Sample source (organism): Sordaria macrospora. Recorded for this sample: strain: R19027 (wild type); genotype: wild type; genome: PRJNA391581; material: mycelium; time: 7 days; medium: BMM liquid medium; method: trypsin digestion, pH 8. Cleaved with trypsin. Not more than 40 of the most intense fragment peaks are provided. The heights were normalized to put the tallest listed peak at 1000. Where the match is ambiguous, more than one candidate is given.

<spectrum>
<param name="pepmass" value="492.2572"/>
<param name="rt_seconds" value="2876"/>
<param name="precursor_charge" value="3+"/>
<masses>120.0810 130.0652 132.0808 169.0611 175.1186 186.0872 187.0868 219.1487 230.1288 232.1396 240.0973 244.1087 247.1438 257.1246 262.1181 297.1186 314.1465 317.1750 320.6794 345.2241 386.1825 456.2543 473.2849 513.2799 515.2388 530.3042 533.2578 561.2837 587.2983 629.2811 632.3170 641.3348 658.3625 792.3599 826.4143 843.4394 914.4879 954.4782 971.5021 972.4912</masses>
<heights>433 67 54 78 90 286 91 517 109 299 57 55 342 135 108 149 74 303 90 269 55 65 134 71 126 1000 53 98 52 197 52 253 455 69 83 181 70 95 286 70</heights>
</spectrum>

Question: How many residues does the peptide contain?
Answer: Its length is 14 residues.

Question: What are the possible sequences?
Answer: VFAWGAGQQGQLGR, probability 99%

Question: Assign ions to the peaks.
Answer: 120.0810 [imm. F], 175.1186 [y1], 186.0872 [int. GQ], 219.1487 [a2], 232.1396 [y2], 244.1087 [int. WG], 247.1438 [b2], 257.1246 [int. QQ], 314.1465 [int. GQQ], 345.2241 [y3], 386.1825 [int. AWGA], 456.2543 [y4-NH3], 473.2849 [y4], 513.2799 [y5-NH3], 530.3042 [y5], 561.2837 [b5], 632.3170 [b6], 641.3348 [y6-NH3], 658.3625 [y6], 826.4143 [y8-NH3], 843.4394 [y8], 914.4879 [y9], 954.4782 [y10-NH3], 971.5021 [y10]

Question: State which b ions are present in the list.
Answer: b2, b5 and b6.